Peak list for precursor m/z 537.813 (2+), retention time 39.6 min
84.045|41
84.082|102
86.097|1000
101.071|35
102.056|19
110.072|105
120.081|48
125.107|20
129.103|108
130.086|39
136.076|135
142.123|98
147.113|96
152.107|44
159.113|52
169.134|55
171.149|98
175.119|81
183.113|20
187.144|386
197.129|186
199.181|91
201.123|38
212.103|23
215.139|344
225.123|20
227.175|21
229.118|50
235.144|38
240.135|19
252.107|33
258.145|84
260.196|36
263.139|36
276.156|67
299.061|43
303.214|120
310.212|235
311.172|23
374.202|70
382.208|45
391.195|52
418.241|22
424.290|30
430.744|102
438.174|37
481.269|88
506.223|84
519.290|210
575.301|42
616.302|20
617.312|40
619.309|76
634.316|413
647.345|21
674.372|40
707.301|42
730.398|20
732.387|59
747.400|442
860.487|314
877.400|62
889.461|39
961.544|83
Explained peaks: 86.097 (imm. L/I), 747.400 (y6), 634.316 (y5), 187.144 (a2), 215.139 (b2), 860.487 (y7), 310.212 (b3-H2O), 519.290 (y4), 197.129 (b2-H2O), 303.214 (y2), 129.103 (y1-H2O), 430.744 (y7++), 84.082 (imm. K-NH3), 147.113 (y1), 199.181 (int. LL-CO), 481.269 (y8++), 374.202 (y6++), 229.118 (int. LD), 130.086 (y1-NH3), 201.123 (int. LD-CO), 418.241 (y3), 227.175 (int. LL), 616.302 (y5-H2O)
Peptide call: LTLLDTDRK 0.99
Modifications: none; Formula: C46H83N13O16; Calculated mass: 1073.6081 Da; Matched intensity: 69%; Cleavages seen: 8 of 8; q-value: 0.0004; Protein match: Bent, isoform F (bt, D1YSG0); Taxon: Drosophila melanogaster

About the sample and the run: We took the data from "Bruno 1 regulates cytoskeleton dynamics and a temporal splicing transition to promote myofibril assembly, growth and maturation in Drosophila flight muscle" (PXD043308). This one is from Drosophila melanogaster. The sample: material: flight muscle. The proteins underwent trypsin digestion. Acquired on Q Exactive HF with HCD.